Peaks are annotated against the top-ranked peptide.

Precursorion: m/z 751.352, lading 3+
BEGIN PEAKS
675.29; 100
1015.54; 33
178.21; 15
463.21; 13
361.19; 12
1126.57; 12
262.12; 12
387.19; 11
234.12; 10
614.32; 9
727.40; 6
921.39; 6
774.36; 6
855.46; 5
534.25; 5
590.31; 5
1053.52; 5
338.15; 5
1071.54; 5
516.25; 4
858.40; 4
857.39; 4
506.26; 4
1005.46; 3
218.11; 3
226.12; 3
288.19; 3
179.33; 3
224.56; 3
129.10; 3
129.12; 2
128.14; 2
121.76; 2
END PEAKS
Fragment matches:
ion	m/z
y(5)²⁺	338.15
y(3)	463.21
b(5)	614.32
y(5)	675.29
b(6)	727.40
y(6)	774.36
b(7)	855.46
y(7)-CH4SO	857.39
y(7)-CH4SO+i	858.40
y(7)	921.39
b(9)-H2O	1053.52
b(9)	1071.54
Rank 1: KQEEVLQESLM(+15.99)M(+15.99)VPDC(+57.02)QR (90%)
PTMs: oxidation on M11, oxidation on M12 and carbamidomethylation on C16
Chemical formula: C91H154N26O34S3
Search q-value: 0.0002
Order not shown by the fragments: K1-V5, E8-S9, L10-M11, P14-D15, C16-R18

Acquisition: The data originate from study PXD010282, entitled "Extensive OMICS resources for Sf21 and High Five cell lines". Species in the dataset: Spodoptera frugiperda and Trichoplusia ni. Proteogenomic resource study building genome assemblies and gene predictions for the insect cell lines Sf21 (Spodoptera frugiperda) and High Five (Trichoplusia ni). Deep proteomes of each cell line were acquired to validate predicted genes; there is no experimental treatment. The sample: strain: High Five; material: cells; extract: tryptic peptides, high pH reversed-phase prefractionated; method: MaxQuant Andromeda peak list, HCD FTMS. Digestion: trypsin. Fragments with a clear isotope pattern were recalculated as singly charged ions.